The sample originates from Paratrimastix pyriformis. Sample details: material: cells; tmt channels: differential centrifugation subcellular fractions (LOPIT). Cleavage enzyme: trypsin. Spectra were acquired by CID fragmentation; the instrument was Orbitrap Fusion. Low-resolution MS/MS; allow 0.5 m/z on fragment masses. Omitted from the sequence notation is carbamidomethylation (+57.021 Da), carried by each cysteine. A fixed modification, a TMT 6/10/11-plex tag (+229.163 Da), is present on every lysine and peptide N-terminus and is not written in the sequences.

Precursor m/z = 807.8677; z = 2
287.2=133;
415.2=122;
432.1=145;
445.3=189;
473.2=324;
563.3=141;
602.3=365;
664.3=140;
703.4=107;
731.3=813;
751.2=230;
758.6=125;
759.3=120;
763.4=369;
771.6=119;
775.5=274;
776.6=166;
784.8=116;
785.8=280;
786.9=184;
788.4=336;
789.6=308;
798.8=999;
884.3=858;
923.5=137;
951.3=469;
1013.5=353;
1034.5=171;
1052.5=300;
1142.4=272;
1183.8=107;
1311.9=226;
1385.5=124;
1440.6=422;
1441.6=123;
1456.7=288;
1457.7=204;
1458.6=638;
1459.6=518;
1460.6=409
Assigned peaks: 432.1 y4 | 563.3 y5 +M | 664.3 y6 +T | 884.3 y8 +GY | 1013.5 y9 +E | 1142.4 y10 +E | 287.2 b1 +G | 473.2 b3 +GE | 602.3 b4 +E | 731.3 b5 +E | 788.4 b6 +G | 951.3 b7 +Y | 1052.5 b8 +T | 1440.6 b12 | 415.2 y4-NH3 | 1034.5 b8-H2O | 445.3 a3 | 703.4 a5 | 798.8 p-H2O²⁺ | 1441.6 b12 13C
Matches:
  GGEEEGYTMGAER (0.99)
Chemical formula: C63[13C]4H104N17[15N]O26S; Theoretical neutral mass: 1613.7194 Da; Explained intensity: 58%; Bond coverage: 9 of 12; Source protein: Uncharacterized protein (PAPYR_9221, A0ABQ8U8V7)